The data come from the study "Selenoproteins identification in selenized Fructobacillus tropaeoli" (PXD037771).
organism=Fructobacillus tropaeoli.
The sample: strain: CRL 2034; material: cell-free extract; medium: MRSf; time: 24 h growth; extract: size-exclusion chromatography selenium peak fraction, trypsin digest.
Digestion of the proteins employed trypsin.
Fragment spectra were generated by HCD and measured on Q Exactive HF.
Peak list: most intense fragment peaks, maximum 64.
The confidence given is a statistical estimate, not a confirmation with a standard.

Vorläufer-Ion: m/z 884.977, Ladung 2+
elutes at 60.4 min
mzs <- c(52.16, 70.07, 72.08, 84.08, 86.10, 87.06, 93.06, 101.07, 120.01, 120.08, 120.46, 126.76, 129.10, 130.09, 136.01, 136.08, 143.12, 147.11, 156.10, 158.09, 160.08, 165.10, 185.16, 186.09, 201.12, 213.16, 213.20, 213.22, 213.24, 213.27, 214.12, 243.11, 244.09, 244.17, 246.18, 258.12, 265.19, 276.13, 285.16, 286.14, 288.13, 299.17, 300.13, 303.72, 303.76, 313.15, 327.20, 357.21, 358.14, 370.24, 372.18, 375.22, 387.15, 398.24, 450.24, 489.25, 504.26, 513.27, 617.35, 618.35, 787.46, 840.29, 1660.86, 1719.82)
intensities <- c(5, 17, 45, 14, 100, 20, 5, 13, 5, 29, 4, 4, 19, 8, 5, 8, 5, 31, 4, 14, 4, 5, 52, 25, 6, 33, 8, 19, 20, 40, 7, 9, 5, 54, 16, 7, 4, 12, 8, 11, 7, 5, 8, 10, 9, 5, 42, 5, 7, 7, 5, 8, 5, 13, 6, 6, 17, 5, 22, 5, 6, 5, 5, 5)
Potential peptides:
1) LVNANQDVQAVIEEVK (99%)
Chemical formula: C76H129N21O27
Monoisotopic mass: 1767.9367 Da
Share of listed intensity explained: 61%
Cleavages seen: 9 of 15
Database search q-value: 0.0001
Protein: Thymidylate kinase (tmk, A0A3F3HCI9)
Protein positions: 187-202
Observed mass: 1767.939 Da
Labelled peaks: 147.11 (y1), 246.18 (y2), 375.22 (y3), 504.26 (y4), 617.35 (y5), 787.46 (y7), 213.16 (b2), 327.20 (b3), 398.24 (b4), 129.10 (y1-H2O), 130.09 (y1-NH3), 357.21 (y3-H2O), 185.16 (a2), 370.24 (a4), 158.09 (NA-CO internal), 186.09 (NA internal), 214.12 (VN internal), 243.11 (NQ internal), 244.09 (QD internal), 285.16 (VNA internal), 299.17 (VQA internal), 300.13 (NAN internal), 358.14 (NQD internal), 372.18 (IEE internal), 72.08 (immonium V), 84.08 (immonium K-NH3), 86.10 (immonium L/I), 87.06 (immonium N), 101.07 (immonium Q)